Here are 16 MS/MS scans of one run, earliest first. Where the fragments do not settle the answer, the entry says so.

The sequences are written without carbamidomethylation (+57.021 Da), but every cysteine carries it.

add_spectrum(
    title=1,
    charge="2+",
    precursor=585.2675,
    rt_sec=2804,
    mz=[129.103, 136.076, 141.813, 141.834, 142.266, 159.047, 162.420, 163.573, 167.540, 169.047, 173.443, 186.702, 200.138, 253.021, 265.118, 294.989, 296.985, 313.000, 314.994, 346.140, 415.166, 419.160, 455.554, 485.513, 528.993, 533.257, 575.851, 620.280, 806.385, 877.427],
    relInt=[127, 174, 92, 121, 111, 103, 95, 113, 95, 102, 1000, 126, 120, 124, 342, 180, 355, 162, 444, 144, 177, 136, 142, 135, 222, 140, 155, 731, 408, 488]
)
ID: EYASVSTCPR (confidence 90%)
Chemical formula: C48H76N14O18S; Matched intensity: 35%; Cleavages seen: 4 of 9; Precursor neutral mass: 1168.520 Da
Ion assignments:
ion	m/z
y5	620.280
y8	877.427
y7	806.385
a2	265.118
Y immonium	136.076
b3-18	346.140
y4	533.257

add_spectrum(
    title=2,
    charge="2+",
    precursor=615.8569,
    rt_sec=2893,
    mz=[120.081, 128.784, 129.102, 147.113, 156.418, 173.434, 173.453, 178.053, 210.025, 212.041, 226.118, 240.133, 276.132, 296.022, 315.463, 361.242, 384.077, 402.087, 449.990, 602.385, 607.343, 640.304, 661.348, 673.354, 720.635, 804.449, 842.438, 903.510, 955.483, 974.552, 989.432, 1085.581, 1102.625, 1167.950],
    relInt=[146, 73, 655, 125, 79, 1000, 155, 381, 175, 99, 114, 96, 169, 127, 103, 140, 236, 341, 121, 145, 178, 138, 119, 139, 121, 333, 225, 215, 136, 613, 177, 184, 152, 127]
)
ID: KQAVSDLQTLK (confidence 99%)
Chemical formula: C53H95N15O18; Matched intensity: 39%; Cleavages seen: 7 of 10; Precursor neutral mass: 1229.699 Da
Ion assignments:
ion	m/z
y1-18	129.102
y9	974.552
y7	804.449
y8	903.510
y10-17	1085.581
p-17^2	607.343
y10	1102.625
y5	602.385
y3	361.242
y1	147.113
b2-17	240.133

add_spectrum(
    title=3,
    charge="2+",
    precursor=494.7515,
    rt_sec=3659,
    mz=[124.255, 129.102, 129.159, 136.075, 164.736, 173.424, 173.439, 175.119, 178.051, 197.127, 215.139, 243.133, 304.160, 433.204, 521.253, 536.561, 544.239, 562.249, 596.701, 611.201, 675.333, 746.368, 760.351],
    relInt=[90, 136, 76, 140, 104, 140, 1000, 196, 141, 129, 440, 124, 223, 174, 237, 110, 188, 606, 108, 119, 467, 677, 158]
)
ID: ELALEEER (confidence 99%)
Chemical formula: C41H69N11O17; Matched intensity: 54%; Cleavages seen: 6 of 7; Precursor neutral mass: 987.488 Da
Ion assignments:
ion	m/z
y6	746.368
y4	562.249
y5	675.333
a2	215.139
y2	304.160
y1	175.119
y4-18	544.239
y3	433.204
b2	243.133

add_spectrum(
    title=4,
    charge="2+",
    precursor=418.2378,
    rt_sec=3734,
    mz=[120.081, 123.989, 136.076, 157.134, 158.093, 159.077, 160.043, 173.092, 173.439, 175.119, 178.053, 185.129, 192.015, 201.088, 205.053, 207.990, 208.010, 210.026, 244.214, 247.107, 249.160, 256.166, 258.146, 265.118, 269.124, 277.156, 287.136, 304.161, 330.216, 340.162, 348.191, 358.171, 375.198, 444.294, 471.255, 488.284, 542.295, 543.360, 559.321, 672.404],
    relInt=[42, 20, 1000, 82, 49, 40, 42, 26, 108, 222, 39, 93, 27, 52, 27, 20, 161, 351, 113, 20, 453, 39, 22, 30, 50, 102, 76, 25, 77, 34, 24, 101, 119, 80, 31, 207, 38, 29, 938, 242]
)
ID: YLALAER (confidence 99%)
Chemical formula: C38H62N10O11; Matched intensity: 75%; Cleavages seen: 6 of 6; Precursor neutral mass: 834.461 Da
Ion assignments:
ion	m/z
Y immonium	136.076
y5	559.321
a2	249.160
y6	672.404
y1	175.119
y4	488.284
y3	375.198
b2	277.156
y3-17	358.171
int LA	185.129
int LA-28	157.134
y2-17	287.136
int AE	201.088
y1-17	158.093
int ALA	256.166
y5-17	542.295
y4-17	471.255
int AE-28	173.092
y2	304.161
b3	348.191

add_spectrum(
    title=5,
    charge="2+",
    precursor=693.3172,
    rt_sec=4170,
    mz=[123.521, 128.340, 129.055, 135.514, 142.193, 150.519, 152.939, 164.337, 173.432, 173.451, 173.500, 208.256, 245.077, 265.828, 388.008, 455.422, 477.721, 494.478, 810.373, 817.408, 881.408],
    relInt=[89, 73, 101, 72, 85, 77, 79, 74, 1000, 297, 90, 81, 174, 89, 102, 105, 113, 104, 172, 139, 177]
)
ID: EDIFASSPM[Oxidation]SGTK (confidence 90%)
Chemical formula: C58H92N14O23S; Matched intensity: 20%; Cleavages seen: 3 of 12; Precursor neutral mass: 1384.620 Da
Ion assignments:
ion	m/z
y9	881.408
b2	245.077
y8	810.373
y9-64	817.408

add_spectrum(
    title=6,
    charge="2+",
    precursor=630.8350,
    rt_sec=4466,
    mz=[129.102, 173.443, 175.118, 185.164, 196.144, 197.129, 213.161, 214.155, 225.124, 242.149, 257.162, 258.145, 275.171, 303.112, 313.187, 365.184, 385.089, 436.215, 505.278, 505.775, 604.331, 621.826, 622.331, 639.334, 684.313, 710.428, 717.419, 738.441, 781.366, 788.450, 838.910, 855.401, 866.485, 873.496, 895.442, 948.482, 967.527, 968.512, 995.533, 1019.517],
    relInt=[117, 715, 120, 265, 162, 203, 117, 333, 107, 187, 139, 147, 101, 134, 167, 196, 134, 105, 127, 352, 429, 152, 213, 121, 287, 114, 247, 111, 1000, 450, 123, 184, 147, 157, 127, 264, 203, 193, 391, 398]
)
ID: QLACAISEIQK (confidence 99%)
Chemical formula: C53H93N15O18S; Matched intensity: 42%; Cleavages seen: 6 of 10; Precursor neutral mass: 1259.655 Da
Ion assignments:
ion	m/z
y7	788.450
y5	604.331
y9	1019.517
a2	214.155
y8	948.482
y6	717.419
p-18^2 M+1	622.331
b2	242.149
b8-18	855.401
b3	313.187
p-18^2	621.826
y2-17	258.145
y2-18	257.162
int ACA	303.112
b6-18	639.334
y1-18	129.102
b2-17	225.124
y2	275.171

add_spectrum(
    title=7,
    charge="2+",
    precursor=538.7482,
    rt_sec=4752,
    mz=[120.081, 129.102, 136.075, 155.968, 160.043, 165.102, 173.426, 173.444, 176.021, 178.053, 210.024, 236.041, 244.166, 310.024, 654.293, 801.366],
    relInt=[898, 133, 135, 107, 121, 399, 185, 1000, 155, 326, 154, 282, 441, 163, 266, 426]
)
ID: FQFSCYPK (confidence 90%)
Chemical formula: C51H69N11O13S; Matched intensity: 44%; Cleavages seen: 3 of 7; Precursor neutral mass: 1075.482 Da
Ion assignments:
ion	m/z
F immonium	120.081
y2	244.166
y6	801.366
y5	654.293
Y immonium	136.075
y1-18	129.102

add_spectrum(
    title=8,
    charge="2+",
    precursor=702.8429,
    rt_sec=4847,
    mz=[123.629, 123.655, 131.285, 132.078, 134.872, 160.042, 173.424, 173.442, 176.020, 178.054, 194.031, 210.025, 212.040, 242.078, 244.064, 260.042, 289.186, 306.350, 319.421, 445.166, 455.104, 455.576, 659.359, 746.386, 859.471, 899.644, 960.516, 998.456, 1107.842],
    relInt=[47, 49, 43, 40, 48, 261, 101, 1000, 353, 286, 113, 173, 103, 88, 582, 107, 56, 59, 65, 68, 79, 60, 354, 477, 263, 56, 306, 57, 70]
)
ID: DSGGQTLSPSWAAK (confidence 90%)
Chemical formula: C60H93N17O22; Matched intensity: 30%; Cleavages seen: 5 of 13; Precursor neutral mass: 1403.671 Da
Ion assignments:
ion	m/z
y7	746.386
y6	659.359
y9	960.516
y8	859.471
b3-18	242.078
b5	445.166
y3	289.186

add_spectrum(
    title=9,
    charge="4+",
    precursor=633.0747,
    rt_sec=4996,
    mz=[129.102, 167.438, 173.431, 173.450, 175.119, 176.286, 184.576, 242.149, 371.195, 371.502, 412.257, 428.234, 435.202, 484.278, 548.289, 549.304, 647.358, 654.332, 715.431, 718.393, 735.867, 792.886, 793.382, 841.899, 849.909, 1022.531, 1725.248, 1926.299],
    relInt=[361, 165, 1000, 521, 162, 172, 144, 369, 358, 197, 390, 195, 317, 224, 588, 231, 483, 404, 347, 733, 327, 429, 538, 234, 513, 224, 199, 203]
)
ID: LALVHNNHHAEAYNNLAVLEMR (confidence 90%)
Chemical formula: C110H173N35O32S; Matched intensity: 45%; Cleavages seen: 9 of 21; Precursor neutral mass: 2528.270 Da
Ion assignments:
ion	m/z
y6	718.393
y4	548.289
b14^2 M+1	793.382
b15^2	849.909
y5	647.358
b14^2	792.886
b12^2	654.332
b13^2	735.867
y3	435.202
y1	175.119

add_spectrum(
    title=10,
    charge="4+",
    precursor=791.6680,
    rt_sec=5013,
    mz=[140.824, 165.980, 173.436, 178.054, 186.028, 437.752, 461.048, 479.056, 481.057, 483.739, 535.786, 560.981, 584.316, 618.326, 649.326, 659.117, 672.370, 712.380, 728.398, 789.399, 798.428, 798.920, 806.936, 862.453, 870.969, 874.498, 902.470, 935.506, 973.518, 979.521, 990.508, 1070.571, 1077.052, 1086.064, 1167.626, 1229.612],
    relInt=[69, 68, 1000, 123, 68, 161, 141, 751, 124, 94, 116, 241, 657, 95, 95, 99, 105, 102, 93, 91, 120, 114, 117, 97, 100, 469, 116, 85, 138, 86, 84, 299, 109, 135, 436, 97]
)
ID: QWSAPAKPVHPIQTAQQQPPAMVNISGGPK (confidence 90%)
Chemical formula: C141H223N41O40S; Matched intensity: 36%; Cleavages seen: 8 of 29; Precursor neutral mass: 3162.643 Da
Ion assignments:
ion	m/z
y12^2	584.316
y12	1167.626
y11	1070.571
y10	973.518
b15-17^2	798.428
b15^2	806.936
y9	902.470
y11^2	535.786
y7	672.370
y14^2	712.380
b16^2	870.969
y17^2	862.453
b18-17^2	990.508

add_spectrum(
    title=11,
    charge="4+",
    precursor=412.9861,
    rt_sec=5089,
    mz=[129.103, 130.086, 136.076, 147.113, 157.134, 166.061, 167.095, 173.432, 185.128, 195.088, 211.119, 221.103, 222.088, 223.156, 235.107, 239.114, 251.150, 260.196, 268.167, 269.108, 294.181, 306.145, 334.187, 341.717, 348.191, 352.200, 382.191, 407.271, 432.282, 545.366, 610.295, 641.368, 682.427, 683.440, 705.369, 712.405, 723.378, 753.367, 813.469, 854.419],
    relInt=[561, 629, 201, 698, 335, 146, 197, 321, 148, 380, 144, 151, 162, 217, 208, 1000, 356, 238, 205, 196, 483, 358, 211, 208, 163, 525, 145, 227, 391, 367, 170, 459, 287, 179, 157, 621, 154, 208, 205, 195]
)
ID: ITHLGNSLMHLTALK (confidence 99%)
Chemical formula: C73H125N21O20S; Matched intensity: 39%; Cleavages seen: 8 of 14; Precursor neutral mass: 1647.915 Da
Ion assignments:
ion	m/z
y1	147.113
y1-17	130.086
y1-18	129.103
b3	352.200
y4	432.282
y5	545.366
y6	682.427
y2	260.196
b3-18	334.187
y6^2	341.717
y7	813.469
b7-18	705.369
b7	723.378
int LMH	382.191

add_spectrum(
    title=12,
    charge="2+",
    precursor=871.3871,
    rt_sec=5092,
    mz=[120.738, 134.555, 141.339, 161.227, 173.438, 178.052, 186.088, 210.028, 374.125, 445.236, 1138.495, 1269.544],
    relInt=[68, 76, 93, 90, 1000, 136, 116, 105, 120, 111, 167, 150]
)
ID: NASSIMSSAMQQACQK (confidence 60%)
Precursor neutral mass: 1740.760 Da
Ion assignments:
ion	m/z
y10	1138.495
y11	1269.544
b2	186.088

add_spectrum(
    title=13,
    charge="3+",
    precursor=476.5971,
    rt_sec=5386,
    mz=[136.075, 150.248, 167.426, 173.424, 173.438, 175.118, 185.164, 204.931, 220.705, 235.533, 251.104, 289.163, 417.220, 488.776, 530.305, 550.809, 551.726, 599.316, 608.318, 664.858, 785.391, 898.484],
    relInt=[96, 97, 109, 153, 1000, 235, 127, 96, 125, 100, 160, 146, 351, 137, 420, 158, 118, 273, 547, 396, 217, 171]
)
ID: VLDRDWLLQNR (confidence 99%)
Chemical formula: C63H102N20O18; Matched intensity: 58%; Cleavages seen: 9 of 10; Precursor neutral mass: 1426.769 Da
Ion assignments:
ion	m/z
y9^2	608.318
y4	530.305
y10^2	664.858
y3	417.220
b5	599.316
y1	175.118
b6	785.391
b7	898.484
y8^2	550.809
y2	289.163
a2	185.164

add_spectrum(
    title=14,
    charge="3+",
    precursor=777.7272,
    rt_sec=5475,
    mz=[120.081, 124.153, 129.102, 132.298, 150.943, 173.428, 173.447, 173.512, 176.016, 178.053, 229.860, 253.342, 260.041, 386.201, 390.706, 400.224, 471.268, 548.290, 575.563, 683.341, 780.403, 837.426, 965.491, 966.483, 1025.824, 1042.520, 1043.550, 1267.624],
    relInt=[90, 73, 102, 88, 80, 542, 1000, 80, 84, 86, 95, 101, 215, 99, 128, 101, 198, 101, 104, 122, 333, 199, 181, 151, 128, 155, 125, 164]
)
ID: [Acetyl]-MLAGRPGAQSAGAGVGAGPPDAPGAR (confidence 90%)
Chemical formula: C97H159N33O32S; Matched intensity: 30%; Cleavages seen: 7 of 25; Precursor neutral mass: 2330.160 Da
Ion assignments:
ion	m/z
y8	780.403
y9	837.426
y5	471.268
y11	965.491
b14	1267.624
b22^2	966.483
y8^2	390.706
y7	683.341

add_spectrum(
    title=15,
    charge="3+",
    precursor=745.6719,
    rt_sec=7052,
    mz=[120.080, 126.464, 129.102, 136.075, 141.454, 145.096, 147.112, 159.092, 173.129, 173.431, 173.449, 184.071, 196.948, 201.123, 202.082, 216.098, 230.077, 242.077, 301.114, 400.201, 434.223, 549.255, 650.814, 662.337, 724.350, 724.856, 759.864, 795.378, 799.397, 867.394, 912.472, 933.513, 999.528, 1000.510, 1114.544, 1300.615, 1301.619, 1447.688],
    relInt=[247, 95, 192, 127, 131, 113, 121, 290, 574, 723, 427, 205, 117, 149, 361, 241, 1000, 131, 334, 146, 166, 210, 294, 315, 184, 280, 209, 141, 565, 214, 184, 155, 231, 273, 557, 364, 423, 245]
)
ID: NDANTNSAFWDSLHLDDATK (confidence 99%)
Chemical formula: C95H139N27O36; Matched intensity: 71%; Cleavages seen: 12 of 19; Precursor neutral mass: 2233.994 Da
Ion assignments:
ion	m/z
b2	230.077
int SL-28	173.129
y7	799.397
y10	1114.544
y11 M+1	1301.619
y11	1300.615
a2	202.082
b3	301.114
y6	662.337
y11^2	650.814
W immonium	159.092
y12^2 M+1	724.856
F immonium	120.080
y12	1447.688
int NT	216.098
y5	549.255
y13^2	759.864
y1-18	129.102
y12^2	724.350
y8	912.472
y4	434.223
int SL	201.123
y7^2	400.201
y1	147.112

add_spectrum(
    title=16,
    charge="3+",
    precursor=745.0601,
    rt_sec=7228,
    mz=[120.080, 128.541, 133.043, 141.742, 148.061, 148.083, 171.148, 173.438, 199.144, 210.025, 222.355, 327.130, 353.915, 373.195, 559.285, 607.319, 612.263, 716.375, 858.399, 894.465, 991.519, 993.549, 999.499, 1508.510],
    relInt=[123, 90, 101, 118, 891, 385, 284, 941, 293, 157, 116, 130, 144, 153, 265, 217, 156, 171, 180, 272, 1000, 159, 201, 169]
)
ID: VVISLCQSQNLPSSLGQFQK (confidence 60%)
Precursor neutral mass: 2232.158 Da
Ion assignments:
ion	m/z
y9	991.519
b2	199.144
a2	171.148
y8	894.465
y5	607.319
F immonium	120.080
C(cam) immonium	133.043

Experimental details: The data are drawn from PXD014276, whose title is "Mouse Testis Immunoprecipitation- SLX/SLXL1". The sample comes from Mus musculus. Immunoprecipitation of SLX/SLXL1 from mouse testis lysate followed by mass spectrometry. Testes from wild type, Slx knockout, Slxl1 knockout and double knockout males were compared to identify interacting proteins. Protease used: trypsin. Ion dissociation was performed by HCD.